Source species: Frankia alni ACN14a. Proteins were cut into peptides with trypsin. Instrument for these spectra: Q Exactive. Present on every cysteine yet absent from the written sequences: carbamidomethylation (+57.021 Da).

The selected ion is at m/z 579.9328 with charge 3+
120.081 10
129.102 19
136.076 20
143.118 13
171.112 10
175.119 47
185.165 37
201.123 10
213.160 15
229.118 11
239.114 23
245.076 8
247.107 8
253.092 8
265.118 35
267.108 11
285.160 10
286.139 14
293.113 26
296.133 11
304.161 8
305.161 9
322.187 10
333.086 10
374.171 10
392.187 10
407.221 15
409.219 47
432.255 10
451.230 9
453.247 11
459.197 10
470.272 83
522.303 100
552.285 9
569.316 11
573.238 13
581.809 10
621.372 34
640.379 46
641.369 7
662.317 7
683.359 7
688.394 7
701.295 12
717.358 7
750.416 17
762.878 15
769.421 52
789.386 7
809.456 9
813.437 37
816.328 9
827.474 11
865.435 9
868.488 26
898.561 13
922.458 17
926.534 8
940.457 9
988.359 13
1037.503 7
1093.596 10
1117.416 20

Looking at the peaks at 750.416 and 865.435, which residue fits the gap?
Peak-to-peak difference 115.019; matches aspartate (D), residue mass 115.027.

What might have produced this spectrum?
THGYNQDGDEVISFR
Confidence: firm, 99%

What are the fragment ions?
120.081: imm F
136.076: imm Y
175.119: y(1)
239.114: b(2)
296.133: b(3)
305.161: y(2)-NH3
322.187: y(2)
392.187: y(3)-NH3
409.219: y(3)
459.197: b(4)
522.303: y(4)
573.238: b(5)
621.372: y(5)
701.295: b(6)
750.416: y(6)
816.328: b(7)
865.435: y(7)
922.458: y(8)
988.359: b(9)
1037.503: y(9)
1117.416: b(10)
Further peaks fit a co-eluting peptide: EYVEGLPPTR, 2+, precursor 580.80. Ions: b(2) 293.113, y(4) 470.272, y(6) 640.379, y(7) 769.421, y(8) 868.488